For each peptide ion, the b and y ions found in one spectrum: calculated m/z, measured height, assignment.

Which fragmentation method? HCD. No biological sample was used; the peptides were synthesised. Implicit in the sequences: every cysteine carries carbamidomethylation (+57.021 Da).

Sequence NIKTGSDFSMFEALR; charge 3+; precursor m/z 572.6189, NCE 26
175.119|0.080 "y1+";228.134|0.080 "b2+";
288.203|0.060 "y2+";318.179|0.140 "y5++";
358.682|0.020 "b7++";359.240|0.220 "y3+";
383.699|0.090 "y6++";427.215|0.030 "y7++";
432.217|0.040 "b8++";475.733|0.110 "b9++";
488.283|0.480 "y4+";635.351|1.000 "y5+";
716.357|0.310 "b7+";744.861|0.130 "y13++";
766.392|0.360 "y6+";853.424|0.290 "y7+";
863.426|0.120 "b8+";950.458|0.220 "b9+";
1000.492|0.010 "y8+";1081.498|0.100 "b10+"

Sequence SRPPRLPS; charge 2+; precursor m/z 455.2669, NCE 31
203.103|0.290 "y2+";244.140|0.355 "b2+";
297.677|0.258 "b5++";333.700|0.290 "y6++";
354.219|0.032 "b6++";411.751|0.258 "y7++";
569.341|0.097 "y5+";666.393|1.000 "y6+"

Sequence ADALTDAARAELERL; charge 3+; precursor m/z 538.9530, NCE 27
187.071|0.170 "b2+";258.108|0.210 "b3+";
371.193|0.030 "b4+";479.277|0.020 "y8++";
514.796|0.100 "y9++";572.309|0.200 "y10++";
622.833|1.000 "y11++";679.375|0.340 "y12++";
714.894|0.480 "y13++";772.407|0.120 "y14++"

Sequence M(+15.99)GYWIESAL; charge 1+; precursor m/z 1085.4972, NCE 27
205.064|0.150 "b2+";290.171|0.050 "y3+";
368.127|1.000 "b3+";419.214|0.060 "y4+";
532.298|0.050 "y5+";554.207|0.930 "b4+";
667.291|0.630 "b5+";718.377|0.060 "y6+";
796.333|0.350 "b6+";883.365|0.150 "b7+";
954.403|0.170 "b8+"

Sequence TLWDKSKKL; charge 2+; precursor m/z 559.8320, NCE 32
132.102|0.120 "y1+";215.139|0.420 "b2+";
260.197|0.240 "y2+";388.292|0.080 "y3+";
401.218|0.050 "b3+";452.766|0.620 "y7++";
475.324|0.120 "y4+";494.285|0.250 "b8++";
509.308|0.120 "y8++";516.245|0.030 "b4+";
603.419|0.230 "y5+";644.340|0.030 "b5+";
718.446|0.390 "y6+";731.372|0.070 "b6+";
859.467|0.070 "b7+";904.525|1.000 "y7+"

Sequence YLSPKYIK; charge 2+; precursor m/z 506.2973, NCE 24
147.113|0.080 "y1+";260.197|0.020 "y2+";
277.155|0.350 "b2+";364.187|0.110 "b3+";
368.224|0.260 "y6++";423.260|0.030 "y3+";
424.766|0.080 "y7++";551.355|0.020 "y4+";
589.334|0.050 "b5+";648.408|0.270 "y5+";
735.440|1.000 "y6+";752.398|0.030 "b6+";
848.524|0.120 "y7+";865.482|0.110 "b7+"